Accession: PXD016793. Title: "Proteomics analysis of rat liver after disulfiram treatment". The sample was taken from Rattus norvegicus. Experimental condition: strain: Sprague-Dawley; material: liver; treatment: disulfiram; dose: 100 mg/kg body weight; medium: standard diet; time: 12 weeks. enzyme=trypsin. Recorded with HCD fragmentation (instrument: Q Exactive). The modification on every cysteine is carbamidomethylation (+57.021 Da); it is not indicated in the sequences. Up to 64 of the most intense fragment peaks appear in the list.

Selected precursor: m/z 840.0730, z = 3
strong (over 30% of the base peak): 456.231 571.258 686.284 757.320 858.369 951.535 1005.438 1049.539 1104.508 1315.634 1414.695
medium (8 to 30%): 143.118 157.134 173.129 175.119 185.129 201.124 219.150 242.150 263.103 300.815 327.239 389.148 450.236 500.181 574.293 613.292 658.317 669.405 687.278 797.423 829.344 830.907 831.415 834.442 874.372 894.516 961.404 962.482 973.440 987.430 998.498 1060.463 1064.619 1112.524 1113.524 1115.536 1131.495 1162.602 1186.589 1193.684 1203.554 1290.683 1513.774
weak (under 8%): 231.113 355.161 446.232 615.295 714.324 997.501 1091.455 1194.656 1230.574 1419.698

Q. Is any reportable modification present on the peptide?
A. Yes, it is modified: deamidation on N18.

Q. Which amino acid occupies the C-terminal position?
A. The residue is arginine (R).

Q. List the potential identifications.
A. ALGISPFHEYAEVVFTAN(+0.98)DSGHR
Probability correct: 0.99
Lower-ranked matches: nothing close

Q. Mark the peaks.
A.
mz,ion
175.119,y1
456.231,y4
571.258,y5
686.284,y6
757.320,y7
858.369,y8
1005.438,y9
1104.508,y10
185.129,b2
242.150,b3
1115.536,b10
1186.589,b11
1315.634,b12
658.317,b12++
1414.695,b13
1513.774,b14
987.430,y9-H2O
157.134,a2
173.129,int. IS-CO
201.124,int. IS

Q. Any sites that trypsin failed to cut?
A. Missed sites: 0.

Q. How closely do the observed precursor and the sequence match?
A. The computed m/z is 840.0714; the error is therefore +1.9 ppm.

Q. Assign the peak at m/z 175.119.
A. That's y1 at m/z 175.119, in other words the last residue (R), charge 1+.

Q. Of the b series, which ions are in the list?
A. b2, b3, b10, b11, b12, b13 and b14.